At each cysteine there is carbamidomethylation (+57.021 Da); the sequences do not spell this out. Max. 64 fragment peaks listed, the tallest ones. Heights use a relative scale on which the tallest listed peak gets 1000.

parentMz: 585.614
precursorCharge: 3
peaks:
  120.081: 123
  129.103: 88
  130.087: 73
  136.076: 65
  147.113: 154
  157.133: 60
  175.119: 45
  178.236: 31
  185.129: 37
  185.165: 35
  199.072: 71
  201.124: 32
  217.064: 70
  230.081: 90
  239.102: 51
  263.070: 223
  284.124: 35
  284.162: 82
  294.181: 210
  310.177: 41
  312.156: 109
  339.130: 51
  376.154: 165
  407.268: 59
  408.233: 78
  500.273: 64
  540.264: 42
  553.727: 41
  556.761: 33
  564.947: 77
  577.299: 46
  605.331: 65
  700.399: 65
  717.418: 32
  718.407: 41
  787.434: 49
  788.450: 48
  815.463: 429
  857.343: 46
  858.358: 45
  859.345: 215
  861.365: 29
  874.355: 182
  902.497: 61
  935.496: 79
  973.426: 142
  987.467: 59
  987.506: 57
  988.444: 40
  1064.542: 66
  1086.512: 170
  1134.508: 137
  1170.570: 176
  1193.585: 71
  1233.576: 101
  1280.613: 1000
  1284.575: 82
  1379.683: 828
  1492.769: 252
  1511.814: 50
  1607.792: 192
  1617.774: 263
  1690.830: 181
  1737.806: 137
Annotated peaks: 147.113 = y1, 294.181 = y2, 407.268 = y3, 935.496 = y7, 1064.542 = y8, 1193.585 = y9, 1280.613 = y10, 1379.683 = y11, 1492.769 = y12, 1607.792 = y13, 263.070 = b2, 376.154 = b3, 129.103 = y1-H2O, 130.087 = y1-NH3, 199.072 = b2-CH4SO, 312.156 = b3-CH4SO, 1284.575 = b11-CH4SO, 120.081 = immonium F
Suggested sequence: M(ox)DLVSEEQREDIFK (prob. 0.99)
PTMs: oxidation on M1 | Calculated mass: 1753.8193 Da | Explained intensity: 49% | Backbone bonds with an ion: 10 of 13 | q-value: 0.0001 | Source protein: Ras-related GTP-binding protein A (LOC113492867, A0A7E5VDJ3) | Taxon: Trichoplusia ni | Observed mass: 1753.820 Da

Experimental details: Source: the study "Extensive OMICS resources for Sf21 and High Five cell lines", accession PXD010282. Species listed for the study: Spodoptera frugiperda and Trichoplusia ni. Experimental condition: strain: High Five; material: cells; extract: tryptic peptides, high pH reversed-phase prefractionated; method: MaxQuant Andromeda peak list, HCD FTMS. The proteins underwent trypsin digestion. Processing: isotope clusters collapsed and converted to charge 1; other peaks left as measured.